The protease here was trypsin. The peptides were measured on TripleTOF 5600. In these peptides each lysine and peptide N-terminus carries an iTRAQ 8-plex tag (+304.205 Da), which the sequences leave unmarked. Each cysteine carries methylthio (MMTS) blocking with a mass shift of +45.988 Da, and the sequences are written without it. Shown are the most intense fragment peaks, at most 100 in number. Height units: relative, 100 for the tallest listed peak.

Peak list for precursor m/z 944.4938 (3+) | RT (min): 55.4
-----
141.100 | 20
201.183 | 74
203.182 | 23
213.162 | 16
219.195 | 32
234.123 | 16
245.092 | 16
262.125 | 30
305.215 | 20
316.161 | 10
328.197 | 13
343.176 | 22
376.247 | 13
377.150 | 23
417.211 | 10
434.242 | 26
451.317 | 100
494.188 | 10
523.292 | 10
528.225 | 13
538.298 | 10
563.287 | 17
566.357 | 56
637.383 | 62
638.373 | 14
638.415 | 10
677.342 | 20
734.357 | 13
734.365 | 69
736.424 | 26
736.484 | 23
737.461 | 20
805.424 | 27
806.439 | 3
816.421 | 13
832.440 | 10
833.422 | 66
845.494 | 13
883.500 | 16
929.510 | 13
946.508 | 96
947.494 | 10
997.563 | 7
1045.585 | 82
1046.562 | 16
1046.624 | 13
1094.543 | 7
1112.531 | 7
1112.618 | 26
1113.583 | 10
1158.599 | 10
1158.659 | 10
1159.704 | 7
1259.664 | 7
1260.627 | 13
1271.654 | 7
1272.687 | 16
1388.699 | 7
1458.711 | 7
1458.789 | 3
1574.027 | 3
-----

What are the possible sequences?
* EENGVLVLNDANFDNFVADK (99%)

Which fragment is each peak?
int(VL) 213.162, whole tag 305.215, y1 451.317, b2 563.287, y3 637.383, b3 677.342, b4 734.365, b5 833.422, b6 946.508, y6 997.563, b7 1045.585, b8 1158.659, y8 1259.664, b9 1272.687, b11 1458.789

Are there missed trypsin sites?
Missed sites: 0.

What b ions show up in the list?
b2, b3, b4, b5, b6, b7, b8, b9 and b11.

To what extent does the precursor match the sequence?
Using the theoretical m/z of 944.4939, one obtains an error of -0.1 ppm.

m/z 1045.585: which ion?
At m/z 1045.585 the ion is b7, which denotes the first 7 residues (EENGVLV), charge 1+.